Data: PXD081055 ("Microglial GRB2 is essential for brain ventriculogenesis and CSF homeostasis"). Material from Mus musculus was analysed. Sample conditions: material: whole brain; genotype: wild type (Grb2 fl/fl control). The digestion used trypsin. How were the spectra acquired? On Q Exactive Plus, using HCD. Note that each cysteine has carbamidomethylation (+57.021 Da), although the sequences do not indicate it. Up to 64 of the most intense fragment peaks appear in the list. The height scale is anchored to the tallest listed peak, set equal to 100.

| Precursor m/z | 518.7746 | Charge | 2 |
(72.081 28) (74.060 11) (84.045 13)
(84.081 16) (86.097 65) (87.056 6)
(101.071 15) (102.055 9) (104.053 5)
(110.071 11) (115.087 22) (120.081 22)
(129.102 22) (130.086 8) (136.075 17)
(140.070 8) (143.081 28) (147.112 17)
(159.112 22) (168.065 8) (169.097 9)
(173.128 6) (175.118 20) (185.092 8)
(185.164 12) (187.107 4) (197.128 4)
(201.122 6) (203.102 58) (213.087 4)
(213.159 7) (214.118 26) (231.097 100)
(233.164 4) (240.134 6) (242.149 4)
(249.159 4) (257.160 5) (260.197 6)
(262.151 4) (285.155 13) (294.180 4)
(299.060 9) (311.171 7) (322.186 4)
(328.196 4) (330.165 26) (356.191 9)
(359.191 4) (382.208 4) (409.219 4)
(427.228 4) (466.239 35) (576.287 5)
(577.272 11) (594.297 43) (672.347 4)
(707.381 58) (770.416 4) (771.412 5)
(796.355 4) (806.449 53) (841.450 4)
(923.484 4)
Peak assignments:
72.08 → imm(V)
74.06 → a1
84.05 → imm(E-H2O)
86.10 → imm(L/I)
101.07 → imm(Q)
102.06 → imm(E)
120.08 → imm(F)
175.12 → y1
185.16 → int. VL-CO
203.10 → a2
213.09 → b2-H2O
213.16 → int. VL
231.10 → b2
242.15 → int. LQ
262.15 → y2
330.17 → b3
409.22 → y3
466.24 → y4
576.29 → y5-H2O
577.27 → y5-NH3
594.30 → y5
707.38 → y6
806.45 → y7
Candidate peptides:
  TEVLQGFSR (0.99)
Molecular formula: C45H73N13O15; Theoretical neutral mass: 1035.5349 Da; Error: -0.3 ppm; Share of listed intensity explained: 63%